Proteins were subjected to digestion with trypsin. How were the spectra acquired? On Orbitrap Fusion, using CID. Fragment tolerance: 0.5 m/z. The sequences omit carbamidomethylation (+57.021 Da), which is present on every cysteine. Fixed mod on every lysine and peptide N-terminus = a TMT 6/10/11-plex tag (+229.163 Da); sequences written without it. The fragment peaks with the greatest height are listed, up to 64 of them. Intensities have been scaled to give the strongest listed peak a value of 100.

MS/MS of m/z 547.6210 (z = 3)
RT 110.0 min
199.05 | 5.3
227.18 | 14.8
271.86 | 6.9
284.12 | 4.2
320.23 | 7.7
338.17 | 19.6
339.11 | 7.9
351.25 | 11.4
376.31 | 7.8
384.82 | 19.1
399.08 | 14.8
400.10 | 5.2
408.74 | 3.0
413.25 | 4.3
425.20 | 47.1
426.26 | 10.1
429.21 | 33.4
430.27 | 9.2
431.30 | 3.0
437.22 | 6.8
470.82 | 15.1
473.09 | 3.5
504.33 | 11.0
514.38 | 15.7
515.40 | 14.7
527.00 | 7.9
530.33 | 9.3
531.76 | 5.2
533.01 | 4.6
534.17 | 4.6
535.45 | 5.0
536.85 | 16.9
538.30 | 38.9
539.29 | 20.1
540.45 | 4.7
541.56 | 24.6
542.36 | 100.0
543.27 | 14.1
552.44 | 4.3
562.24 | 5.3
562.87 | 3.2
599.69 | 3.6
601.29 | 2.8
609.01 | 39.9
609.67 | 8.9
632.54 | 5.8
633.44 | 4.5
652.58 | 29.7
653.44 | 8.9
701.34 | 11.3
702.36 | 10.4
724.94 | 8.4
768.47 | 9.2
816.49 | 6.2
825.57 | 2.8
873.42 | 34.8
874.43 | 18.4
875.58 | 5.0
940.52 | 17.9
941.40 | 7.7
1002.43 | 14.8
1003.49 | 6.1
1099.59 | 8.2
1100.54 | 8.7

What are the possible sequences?
1. AQIPEGDYLSYR (prob. 0.99)

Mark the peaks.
{"338.17": "y2", "351.25": "y5++", "384.82": "b5++", "408.74": "y6++", "413.25": "b6++", "425.20": "y3", "426.26": "y3 iso1", "429.21": "b2", "430.27": "b2 iso1", "437.22": "y7++", "470.82": "b7++", "514.38": "a3", "538.30": "y4", "542.36": "b3", "543.27": "b3 iso1", "552.44": "b8++", "609.01": "b9++", "652.58": "b10++", "701.34": "y5", "724.94": "b11-H2O++", "768.47": "b5", "816.49": "y6", "825.57": "b6", "873.42": "y7", "874.43": "y7 iso1", "940.52": "b7", "941.40": "b7 iso1", "1002.43": "y8", "1003.49": "y8 iso1", "1099.59": "y9"}

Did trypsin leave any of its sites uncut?
Count: 0.

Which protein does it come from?
Erbin (ERBIN, Q96RT1), residues 1097 to 1108.

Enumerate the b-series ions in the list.
b2, b3, b5, b6, b7, b8, b9 and b10.